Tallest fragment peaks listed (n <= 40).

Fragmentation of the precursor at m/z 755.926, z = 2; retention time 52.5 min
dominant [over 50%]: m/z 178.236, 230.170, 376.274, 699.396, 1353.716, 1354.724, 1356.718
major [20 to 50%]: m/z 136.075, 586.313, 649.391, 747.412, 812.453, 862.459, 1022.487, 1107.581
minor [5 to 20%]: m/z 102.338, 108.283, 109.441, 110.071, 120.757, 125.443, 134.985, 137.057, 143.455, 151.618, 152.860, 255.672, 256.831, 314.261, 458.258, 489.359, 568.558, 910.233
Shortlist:
* (tmt)-GGNQLYC(cam)IK(tmt) - 0.99
Modified residues: a TMT 6/10/11-plex tag on the N-terminus, carbamidomethylation on C7 and a TMT 6/10/11-plex tag on K9 | Chemical formula: C61[13C]8H113N15[15N]2O18S | Calculated monoisotopic mass: 1509.8379 Da | Observed mass: 1509.837 Da
Identified fragments: 136.075 -> imm(Y) | 230.170 -> intact tag | 376.274 -> y1 | 458.258 -> b3 | 489.359 -> y2 | 586.313 -> b4 | 649.391 -> y3 | 699.396 -> b5 | 747.412 -> precursor-NH3²⁺ | 812.453 -> y4 | 862.459 -> b6 | 1022.487 -> b7

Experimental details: The biological source of the sample is Felis catus. Recorded for this sample: material: kidney medulla. Peptides were produced with trypsin as the protease. Instrument for these spectra: Orbitrap Fusion Lumos.